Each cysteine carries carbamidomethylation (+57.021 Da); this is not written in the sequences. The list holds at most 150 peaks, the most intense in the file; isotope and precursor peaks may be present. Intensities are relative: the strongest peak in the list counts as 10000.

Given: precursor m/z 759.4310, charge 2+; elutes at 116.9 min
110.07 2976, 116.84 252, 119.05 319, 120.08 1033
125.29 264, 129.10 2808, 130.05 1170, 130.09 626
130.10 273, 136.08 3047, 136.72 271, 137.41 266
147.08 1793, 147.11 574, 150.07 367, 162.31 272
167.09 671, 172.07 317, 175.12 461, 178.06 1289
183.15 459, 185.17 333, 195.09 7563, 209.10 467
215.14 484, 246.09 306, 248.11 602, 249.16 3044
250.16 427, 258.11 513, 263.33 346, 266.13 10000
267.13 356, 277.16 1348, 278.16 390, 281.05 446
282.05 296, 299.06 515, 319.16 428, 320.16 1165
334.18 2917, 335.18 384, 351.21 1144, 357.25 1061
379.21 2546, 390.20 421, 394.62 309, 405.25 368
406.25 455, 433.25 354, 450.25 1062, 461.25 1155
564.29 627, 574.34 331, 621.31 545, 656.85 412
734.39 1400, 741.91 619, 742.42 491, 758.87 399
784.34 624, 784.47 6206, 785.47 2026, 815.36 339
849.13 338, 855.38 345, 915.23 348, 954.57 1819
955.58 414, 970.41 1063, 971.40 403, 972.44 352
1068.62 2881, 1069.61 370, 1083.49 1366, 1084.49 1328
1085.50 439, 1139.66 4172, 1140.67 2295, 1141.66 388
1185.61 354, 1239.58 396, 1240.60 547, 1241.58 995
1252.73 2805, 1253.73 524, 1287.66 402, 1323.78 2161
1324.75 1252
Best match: GHAIANGLPLIATNR, probability 99%
Molecular formula: C66H112N22O19 | Calculated monoisotopic mass: 1516.8474 Da | Precursor mass error: +0.0 ppm | Explained intensity: 54% | Bond coverage: 10 of 14 | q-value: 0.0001 | Observed mass: 1516.847 Da | Order not shown by the fragments: G1-H2, P9-L10, A12-N14
Identified fragments: 110.07 Imm-H, 167.09 a_2, 172.07 int. NG, 175.12 y_1, 195.09 b_2, 209.10 int. HA, 248.11 b_3-H2O, 266.13 b_3, 267.13 b_3 M+1, 351.21 a_4, 379.21 b_4, 450.25 b_5, 461.25 y_4, 564.29 b_6, 574.34 y_5, 621.31 b_7, 734.39 b_8, 784.47 y_7, 785.47 y_7 M+1, 954.57 y_9, 955.58 y_9 M+1, 1068.62 y_10, 1139.66 y_11, 1252.73 y_12, 1253.73 y_12 M+1, 1323.78 y_13

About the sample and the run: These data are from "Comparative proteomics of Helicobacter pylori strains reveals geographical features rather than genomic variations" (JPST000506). Sample conditions: organism: Helicobacter pylori. Proteolysis: trypsin.